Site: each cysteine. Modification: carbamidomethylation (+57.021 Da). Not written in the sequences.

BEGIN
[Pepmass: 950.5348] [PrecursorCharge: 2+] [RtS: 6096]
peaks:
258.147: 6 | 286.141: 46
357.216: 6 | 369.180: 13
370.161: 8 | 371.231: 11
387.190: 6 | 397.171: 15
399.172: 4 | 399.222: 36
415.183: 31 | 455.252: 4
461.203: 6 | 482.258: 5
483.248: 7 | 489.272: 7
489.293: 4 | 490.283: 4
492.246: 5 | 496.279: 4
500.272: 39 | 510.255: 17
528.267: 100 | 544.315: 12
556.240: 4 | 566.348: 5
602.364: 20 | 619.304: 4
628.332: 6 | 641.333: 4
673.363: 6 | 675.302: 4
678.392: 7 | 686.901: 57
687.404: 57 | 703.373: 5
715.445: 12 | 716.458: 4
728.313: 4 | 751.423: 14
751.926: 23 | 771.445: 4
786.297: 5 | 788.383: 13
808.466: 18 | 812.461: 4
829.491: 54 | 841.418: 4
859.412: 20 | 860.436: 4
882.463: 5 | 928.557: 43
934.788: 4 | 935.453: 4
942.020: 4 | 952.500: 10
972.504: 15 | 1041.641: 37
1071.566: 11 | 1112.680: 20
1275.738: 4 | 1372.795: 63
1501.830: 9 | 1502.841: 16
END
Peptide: N[Deamidated]GIIEPYALVNILNSLR 95%
Elemental formula: C86H142N22O26; Monoisotopic mass: 1899.0466 Da; Error: +4.5 ppm; Bonds covered: 11 of 16; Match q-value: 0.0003; Measured neutral mass: 1899.055 Da; Residues the ladder does not order: N1-I3, N14-R17
Peak identities: y4 489.272, y5 602.364, y6 715.445, y7 829.491, y8 928.557, y9 1041.641, y10 1112.680, y11 1275.738, y12 1372.795, y12(2+) 686.901, y13 1501.830, y13(2+) 751.423, b3 286.141, b4 399.222, b5 528.267, b7 788.383, b8 859.412, b9 972.504, b10 1071.566, y7-NH3 812.461, y12-NH3(2+) 678.392, b5-H2O 510.255, b8-H2O 841.418, a3 258.147, a4 371.231, a5 500.272, p-NH3(2+) 942.020, internal EPYA 461.203, internal PYALV 544.315, y12(2+) isotope 687.404, y13(2+) isotope 751.926, y13 isotope 1502.841

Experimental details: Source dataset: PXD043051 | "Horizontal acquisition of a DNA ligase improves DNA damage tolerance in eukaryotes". Species: Adineta vaga. Recorded for this sample: material: whole animal soluble protein extract. Proteins were proteolysed with trypsin. Mass spectrometer: timsTOF Pro.